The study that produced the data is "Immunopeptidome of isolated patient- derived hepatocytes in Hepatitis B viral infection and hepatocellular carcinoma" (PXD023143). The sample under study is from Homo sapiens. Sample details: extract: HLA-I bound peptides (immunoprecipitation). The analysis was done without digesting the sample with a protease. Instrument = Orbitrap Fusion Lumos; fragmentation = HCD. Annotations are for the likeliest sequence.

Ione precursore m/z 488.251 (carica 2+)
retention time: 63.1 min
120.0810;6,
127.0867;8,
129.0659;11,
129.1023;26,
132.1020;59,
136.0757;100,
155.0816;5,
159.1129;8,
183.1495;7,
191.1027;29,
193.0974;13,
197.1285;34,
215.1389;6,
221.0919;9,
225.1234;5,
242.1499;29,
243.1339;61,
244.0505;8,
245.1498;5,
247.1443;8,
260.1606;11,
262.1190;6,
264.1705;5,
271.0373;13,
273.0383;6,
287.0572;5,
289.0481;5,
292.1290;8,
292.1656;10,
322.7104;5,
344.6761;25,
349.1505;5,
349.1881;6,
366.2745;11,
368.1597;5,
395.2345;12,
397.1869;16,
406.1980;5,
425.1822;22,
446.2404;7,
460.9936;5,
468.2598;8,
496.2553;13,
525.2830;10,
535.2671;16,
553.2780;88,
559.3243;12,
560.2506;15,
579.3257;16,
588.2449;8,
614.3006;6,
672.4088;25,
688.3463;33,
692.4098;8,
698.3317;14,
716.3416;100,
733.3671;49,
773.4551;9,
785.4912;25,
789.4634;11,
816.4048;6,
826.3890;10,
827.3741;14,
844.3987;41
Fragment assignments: 132.1020 = y1+ +L | 260.1606 = y2+ +Q | 292.1656 = b2+ +KY | 349.1881 = b3+ +G | 496.2553 = b4+ +F | 553.2780 = b5+ +G | 716.3416 = b6+ +Y | 844.3987 = b7+ +Q | 242.1499 = y2-H2O+ | 243.1339 = y2-NH3+ | 406.1980 = y3-NH3+ | 535.2671 = b5-H2O+ | 698.3317 = b6-H2O+ | 826.3890 = b7-H2O+ | 827.3741 = b7-NH3+ | 264.1705 = a2+ | 468.2598 = a4+ | 525.2830 = a5+ | 688.3463 = a6+ | 816.4048 = a7+ | 193.0974 = internal YG-CO | 221.0919 = internal YG | 262.1190 = internal GFG | 292.1290 = internal YQ | 349.1505 = internal GYQ | 368.1597 = internal YGF | 425.1822 = internal YGFG | 120.0810 = immonium F | 136.0757 = immonium Y
What it could be:
#1 KYGFGYQL | confident
Modified residues: none | Monoisotopic mass: 974.4862 Da | Share of listed intensity explained: 61% | Measured neutral mass: 974.487 Da | Residues whose order the peaks leave open: K1-Y2